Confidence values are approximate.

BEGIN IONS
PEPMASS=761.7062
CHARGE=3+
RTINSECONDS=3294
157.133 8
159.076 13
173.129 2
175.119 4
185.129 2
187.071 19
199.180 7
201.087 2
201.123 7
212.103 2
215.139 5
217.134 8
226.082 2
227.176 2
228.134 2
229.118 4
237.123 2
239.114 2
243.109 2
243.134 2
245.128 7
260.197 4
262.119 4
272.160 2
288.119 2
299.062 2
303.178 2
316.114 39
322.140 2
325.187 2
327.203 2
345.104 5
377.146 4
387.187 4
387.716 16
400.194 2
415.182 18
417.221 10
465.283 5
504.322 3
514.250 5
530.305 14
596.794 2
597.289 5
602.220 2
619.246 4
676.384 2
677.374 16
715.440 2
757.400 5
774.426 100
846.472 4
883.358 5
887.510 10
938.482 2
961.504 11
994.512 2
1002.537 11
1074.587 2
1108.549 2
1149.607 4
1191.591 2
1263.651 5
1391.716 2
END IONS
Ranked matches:
  DAEVVTYNGANFDIPFINQR: 0.99
Elemental formula: C102H151N27O33
Error: +0.0 ppm
Share of listed intensity explained: 78%
Bonds covered: 15 of 19
Protein's organism: Coprothermobacter proteolyticus
Observed mass: 2282.097 Da
Stretches of unproven order: D1-A2, T6-N8, G9-A10
Annotation: a2 = 159.076; internal VT-CO = 173.129; y1 = 175.119; b2 = 187.071; internal AE = 201.087; internal VT = 201.123; internal PF-CO = 217.134; internal IN = 228.134; internal EV = 229.118; internal NQ = 243.109; internal PF = 245.128; internal NF = 262.119; a3 = 288.119; y2 = 303.178; b3 = 316.114; internal NFD = 377.146; a4 = 387.187; y6^2 = 387.716; y3-NH3 = 400.194; b4 = 415.182; y3 = 417.221; b5 = 514.250; y4 = 530.305; b6-H2O = 597.289; y5 = 677.374; y6-NH3 = 757.400; y6 = 774.426; y7 = 887.510; y8 = 1002.537; y9 = 1149.607; y10 = 1263.651; y12 = 1391.716

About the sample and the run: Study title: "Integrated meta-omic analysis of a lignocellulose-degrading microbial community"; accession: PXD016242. Sample conditions: organism: SEM1b microbial consortium (Ruminiclostridium thermocellum, Coprothermobacter proteolyticus, Methanothermobacter thermautotrophicus and others); material: cells from culture; medium: spruce cellulose medium; time: 13 h. The proteins underwent trypsin digestion. Instrument: Q Exactive, HCD.